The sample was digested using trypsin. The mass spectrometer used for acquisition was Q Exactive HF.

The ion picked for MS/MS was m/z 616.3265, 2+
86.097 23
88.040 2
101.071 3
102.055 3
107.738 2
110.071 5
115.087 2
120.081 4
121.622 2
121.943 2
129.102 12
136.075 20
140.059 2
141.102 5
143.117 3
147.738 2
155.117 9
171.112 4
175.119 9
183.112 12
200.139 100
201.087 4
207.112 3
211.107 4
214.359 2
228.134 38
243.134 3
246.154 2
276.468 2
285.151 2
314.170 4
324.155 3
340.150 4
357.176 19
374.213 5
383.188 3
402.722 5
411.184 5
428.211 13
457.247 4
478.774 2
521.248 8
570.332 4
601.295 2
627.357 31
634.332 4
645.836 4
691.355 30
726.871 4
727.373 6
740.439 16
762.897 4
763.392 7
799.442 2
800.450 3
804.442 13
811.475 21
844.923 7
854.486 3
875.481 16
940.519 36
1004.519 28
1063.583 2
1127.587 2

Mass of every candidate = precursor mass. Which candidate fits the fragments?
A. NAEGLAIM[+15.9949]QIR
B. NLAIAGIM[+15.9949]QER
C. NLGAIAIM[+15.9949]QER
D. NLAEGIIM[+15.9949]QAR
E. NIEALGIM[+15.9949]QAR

E, i.e. NIEALGIM[+15.9949]QAR. Per candidate, the matched b and y ions number 2 for A, 3 for B, 5 for C, 10 for D and 13 for E.

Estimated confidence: high
What each peak is:
86.097	imm L/I
101.071	imm Q
102.055	imm E
143.117	int LG-CO
171.112	int LG
175.119	y1
200.139	a2
201.087	int EA
211.107	b2-NH3
228.134	b2
243.134	int IE
246.154	y2
314.170	int IEA
340.150	b3-NH3
357.176	b3
374.213	y3
402.722	y7++
411.184	b4-NH3
428.211	b4
457.247	y4-CH4SO
521.248	y4
570.332	y5-CH4SO
627.357	y6-CH4SO
634.332	y5
691.355	y6
740.439	y7-CH4SO
804.442	y7
811.475	y8-CH4SO
875.481	y8
940.519	y9-CH4SO
1004.519	y9